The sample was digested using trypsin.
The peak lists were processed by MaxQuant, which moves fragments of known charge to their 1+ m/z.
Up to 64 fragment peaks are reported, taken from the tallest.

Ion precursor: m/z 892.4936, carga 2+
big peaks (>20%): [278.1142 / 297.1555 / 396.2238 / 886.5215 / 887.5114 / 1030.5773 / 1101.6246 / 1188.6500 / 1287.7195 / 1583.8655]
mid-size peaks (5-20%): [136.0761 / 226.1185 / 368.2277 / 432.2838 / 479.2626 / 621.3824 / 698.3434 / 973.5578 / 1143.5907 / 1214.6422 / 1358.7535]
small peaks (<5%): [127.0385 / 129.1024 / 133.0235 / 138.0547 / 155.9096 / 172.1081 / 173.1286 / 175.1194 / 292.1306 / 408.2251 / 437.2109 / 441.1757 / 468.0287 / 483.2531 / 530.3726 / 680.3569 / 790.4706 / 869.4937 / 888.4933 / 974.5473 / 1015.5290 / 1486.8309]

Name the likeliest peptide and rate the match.
SLPGAAVSAGSPPAPVLHR (prob. 99%)

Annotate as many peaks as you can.
173.1286 a2
175.1194 y1
226.1185 int PGA
297.1555 int PGAA
396.2238 int PGAAV
408.2251 b5-H2O
479.2626 b6-H2O
483.2531 int PGAAVS
621.3824 y5
869.4937 y8-NH3
886.5215 y8
973.5578 y9
1030.5773 y10
1101.6246 y11
1188.6500 y12
1287.7195 y13
1358.7535 y14
1486.8309 y16
1583.8655 y17

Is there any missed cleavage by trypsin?
None.

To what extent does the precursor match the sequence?
Taking 892.4943 as the calculated m/z, the error equals -0.8 ppm.

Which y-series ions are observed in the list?
y1, y5, y8, y9, y10, y11, y12, y13, y14, y16 and y17.

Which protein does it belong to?
Uncharacterized protein LOC113495595 isoform X1 (LOC113495595, A0A7E5VPD6, Trichoplusia ni), residues 215 to 233.